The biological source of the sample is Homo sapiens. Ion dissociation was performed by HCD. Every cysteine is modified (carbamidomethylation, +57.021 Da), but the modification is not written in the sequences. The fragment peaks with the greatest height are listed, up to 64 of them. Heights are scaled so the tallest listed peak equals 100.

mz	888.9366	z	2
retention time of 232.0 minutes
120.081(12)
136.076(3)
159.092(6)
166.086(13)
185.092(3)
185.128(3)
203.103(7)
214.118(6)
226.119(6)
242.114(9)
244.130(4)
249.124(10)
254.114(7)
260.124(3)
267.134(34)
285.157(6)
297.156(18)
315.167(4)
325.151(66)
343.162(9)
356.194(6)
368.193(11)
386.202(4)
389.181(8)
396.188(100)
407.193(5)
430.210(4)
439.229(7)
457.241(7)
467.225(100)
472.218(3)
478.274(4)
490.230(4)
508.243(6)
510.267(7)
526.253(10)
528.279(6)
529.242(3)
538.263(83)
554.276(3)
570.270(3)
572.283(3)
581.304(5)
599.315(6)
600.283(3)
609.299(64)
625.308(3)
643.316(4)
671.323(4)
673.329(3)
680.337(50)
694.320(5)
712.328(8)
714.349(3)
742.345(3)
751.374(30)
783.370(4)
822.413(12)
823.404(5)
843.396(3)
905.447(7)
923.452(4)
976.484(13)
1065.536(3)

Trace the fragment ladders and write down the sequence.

For the precursor at m/z 888.9366 in charge state 2+, the neutral mass is 1775.859 Da.

Take water plus a proton (19.018) as the start and read the y series from the C-terminus:
y1 166.086: +147.068 = F
y2 267.134: +101.048 = T
y(n) 526.253: +259.119 = a gap (could be C(+57.02) + V, or K + M, or M + Q, in either order)
y(n) 712.328: +186.075 = W
y(n) 783.370: +71.042 = A
End of the y ladder to MH+: 993.50 = an unresolved gap

Here is the b series, read from the N-terminus and starting from a proton (1.007):
b(n) 254.114: +253.107 = an unresolved gap
b(n) 325.151: +71.037 = A
b(n) 396.188: +71.037 = A
b(n) 467.225: +71.037 = A
b(n) 538.263: +71.038 = A
b(n) 609.299: +71.036 = A
b(n) 680.337: +71.038 = A
b(n) 751.374: +71.037 = A
b(n) 822.413: +71.039 = A
b(n) 923.452: +101.039 = T
b(n) 1065.536: +142.084 = possibly A + A

The complement of y 783.370 lies 71.05 from b 923.452: A

Partial sequence: [253.107]AAAAAAAATAAW[259.119]TF.

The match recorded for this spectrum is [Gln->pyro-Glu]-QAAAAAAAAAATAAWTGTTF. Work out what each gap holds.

[Gln->pyro-Glu]-QAA weighs 253.106, for the gap of 253.107.
TGT weighs 259.117, for the gap of 259.119.
Calculated mass 1775.848 Da; observed 1775.859 Da.

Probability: 99%
Fragment matches: 120.08 immonium F; 159.09 immonium W; 166.09 y(1); 185.09 internal-TT-H2O; 203.10 internal-TT; 214.12 internal-AAA; 226.12 a(3); 242.11 internal-TGT-H2O; 244.13 internal-AAT; 249.12 y(2)-H2O; 254.11 b(3); 260.12 internal-TGT; 267.13 y(2); 285.16 internal-AAAA; 297.16 a(4); 315.17 internal-AAAT; 325.15 b(4); 368.19 a(5); 396.19 b(5); 407.19 y(4)-H2O; 430.21 internal-TAAW; 439.23 a(6); 467.23 b(6); 508.24 y(5)-H2O; 510.27 a(7); 526.25 y(5); 538.26 b(7); 581.30 a(8); 609.30 b(8); 680.34 b(9); 694.32 y(6)-H2O; 712.33 y(6); 751.37 b(10); 783.37 y(7); 822.41 b(11); 905.45 b(12)-H2O; 923.45 b(12); 976.48 b(13)-H2O; 1065.54 b(14)